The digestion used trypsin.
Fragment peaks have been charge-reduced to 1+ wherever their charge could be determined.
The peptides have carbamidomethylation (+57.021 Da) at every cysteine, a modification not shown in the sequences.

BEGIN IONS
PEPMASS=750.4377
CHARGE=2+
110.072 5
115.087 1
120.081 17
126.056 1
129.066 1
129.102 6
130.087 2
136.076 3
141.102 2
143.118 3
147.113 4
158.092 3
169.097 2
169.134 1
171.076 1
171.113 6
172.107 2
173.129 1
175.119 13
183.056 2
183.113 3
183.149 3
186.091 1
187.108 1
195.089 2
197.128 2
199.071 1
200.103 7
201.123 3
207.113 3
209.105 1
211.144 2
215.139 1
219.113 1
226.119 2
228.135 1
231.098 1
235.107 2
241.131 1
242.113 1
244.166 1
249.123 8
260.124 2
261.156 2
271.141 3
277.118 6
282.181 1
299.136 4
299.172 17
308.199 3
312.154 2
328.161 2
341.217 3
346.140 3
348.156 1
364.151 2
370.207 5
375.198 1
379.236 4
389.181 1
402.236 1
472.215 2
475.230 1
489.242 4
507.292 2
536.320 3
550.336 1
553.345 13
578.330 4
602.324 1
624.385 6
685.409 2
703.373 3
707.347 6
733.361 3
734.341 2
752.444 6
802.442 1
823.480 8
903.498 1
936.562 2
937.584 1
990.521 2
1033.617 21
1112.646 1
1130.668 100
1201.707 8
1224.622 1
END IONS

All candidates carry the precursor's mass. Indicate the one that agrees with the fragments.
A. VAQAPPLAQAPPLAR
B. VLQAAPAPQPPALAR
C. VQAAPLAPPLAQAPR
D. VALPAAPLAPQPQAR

A
b and y ions matched: 12 for A, 4 for B, 8 for C and 2 for D.

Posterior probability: 0.99
Matched peaks:
mz,ion
141.102,internal AP-CO
143.118,a2
158.092,y1-NH3
169.097,internal AP
171.113,b2
172.107,internal AQ-CO
175.119,y1
183.149,internal PL-CO
200.103,internal AQ
211.144,internal PL
271.141,internal AQA
282.181,internal PLA
299.172,b3
308.199,internal PPL
370.207,b4
379.236,internal APPL
507.292,internal PPLAQ
536.320,y5-NH3
553.345,y5
578.330,internal PPLAQA
624.385,y6
752.444,y7
823.480,y8
936.562,y9
1033.617,y10
1130.668,y11
1201.707,y12